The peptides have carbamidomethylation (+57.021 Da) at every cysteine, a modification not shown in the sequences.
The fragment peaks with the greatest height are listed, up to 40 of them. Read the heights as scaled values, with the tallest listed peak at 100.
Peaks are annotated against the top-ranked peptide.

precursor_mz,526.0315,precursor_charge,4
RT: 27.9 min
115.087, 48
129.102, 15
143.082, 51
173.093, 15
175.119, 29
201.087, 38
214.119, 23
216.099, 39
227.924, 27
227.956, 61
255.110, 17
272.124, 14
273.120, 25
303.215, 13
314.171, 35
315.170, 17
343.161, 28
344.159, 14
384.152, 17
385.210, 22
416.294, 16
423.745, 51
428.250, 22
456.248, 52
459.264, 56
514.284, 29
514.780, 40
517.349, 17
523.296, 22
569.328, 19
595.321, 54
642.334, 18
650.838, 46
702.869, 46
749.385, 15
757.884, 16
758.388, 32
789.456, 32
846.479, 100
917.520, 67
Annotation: [(175.119, "y1 +R"), (303.215, "y2 +K"), (416.294, "y3 +L"), (517.349, "y4 +T"), (789.456, "y7 +GSQ"), (846.479, "y8 +G"), (423.745, "y8++"), (917.520, "y9 +A"), (459.264, "y9++"), (523.296, "y10++ +Q"), (595.321, "y12++ +GS"), (702.869, "y14++ +SQ"), (143.082, "b2 +AA"), (214.119, "b3 +A"), (343.161, "b4 +E"), (456.248, "b5 +L"), (569.328, "b6 +L"), (514.284, "y10-H2O++"), (514.780, "y10-NH3++"), (650.838, "y13-NH3++"), (757.884, "y15-H2O++"), (758.388, "y15-NH3++"), (115.087, "a2"), (315.170, "a4"), (428.250, "a5"), (173.093, "internal AE-CO"), (201.087, "internal AE"), (216.099, "internal QS"), (255.110, "internal SQG-H2O"), (272.124, "internal AAE"), (273.120, "internal SQG"), (314.171, "internal AEL"), (344.159, "internal QSQ"), (385.210, "internal AAEL")]
Candidate peptides:
1) AAAELLQSQGSQAGGSQTLKR (high, 99%)
Modified residues: none; Molecular formula: C86H149N29O32; Share of listed intensity explained: 88%; Bond coverage: 15 of 20; Source protein: Septin-6 (Septin6, Q9R1T4); Stretches of unproven order: S8-Q9, G10-S11, G15-Q17

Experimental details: The study covers Mus musculus and Heterocephalus glaber. The sample: extract: in-gel tryptic digest. Proteins were cut into peptides with trypsin. MS/MS on Orbitrap Exploris 480, fragmentation by HCD.